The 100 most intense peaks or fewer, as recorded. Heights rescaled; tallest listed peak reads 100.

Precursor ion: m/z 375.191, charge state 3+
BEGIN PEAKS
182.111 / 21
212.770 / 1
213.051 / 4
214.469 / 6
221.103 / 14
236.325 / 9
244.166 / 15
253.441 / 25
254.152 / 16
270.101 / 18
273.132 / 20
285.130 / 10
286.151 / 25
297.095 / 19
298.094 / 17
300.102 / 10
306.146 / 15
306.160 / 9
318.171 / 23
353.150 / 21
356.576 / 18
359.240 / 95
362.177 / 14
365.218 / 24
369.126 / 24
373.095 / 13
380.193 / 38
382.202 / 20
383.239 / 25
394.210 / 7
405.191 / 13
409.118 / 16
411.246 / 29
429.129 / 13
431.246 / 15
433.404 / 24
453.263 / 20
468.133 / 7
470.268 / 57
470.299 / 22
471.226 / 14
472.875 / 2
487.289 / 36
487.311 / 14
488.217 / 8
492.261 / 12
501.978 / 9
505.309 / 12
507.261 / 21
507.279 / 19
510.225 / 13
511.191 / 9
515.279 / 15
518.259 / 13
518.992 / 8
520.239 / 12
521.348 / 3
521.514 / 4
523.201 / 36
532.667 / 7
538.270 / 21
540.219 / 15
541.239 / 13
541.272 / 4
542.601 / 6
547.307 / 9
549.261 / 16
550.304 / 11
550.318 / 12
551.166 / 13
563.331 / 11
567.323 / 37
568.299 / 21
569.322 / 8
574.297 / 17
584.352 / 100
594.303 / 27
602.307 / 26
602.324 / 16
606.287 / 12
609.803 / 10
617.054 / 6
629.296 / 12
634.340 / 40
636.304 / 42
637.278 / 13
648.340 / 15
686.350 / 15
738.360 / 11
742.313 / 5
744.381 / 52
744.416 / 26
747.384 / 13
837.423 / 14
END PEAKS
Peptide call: LEHC[+57.0215]PQALR [90%]
Modified residues: carbamidomethylation on C4
Precursor neutral mass: 1122.551 Da
Matched peaks:
359.240: y(3)
487.289: y(4)
584.352: y(5)
744.381: y(6)
380.193: b(3)
540.219: b(4)
637.278: b(5)
470.268: y(4)-NH3
567.323: y(5)-NH3
362.177: b(3)-H2O

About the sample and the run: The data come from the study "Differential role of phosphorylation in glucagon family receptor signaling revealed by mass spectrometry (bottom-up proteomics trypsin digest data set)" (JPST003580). Organism(s): Homo sapiens. The peptides come from proteins digested with trypsin.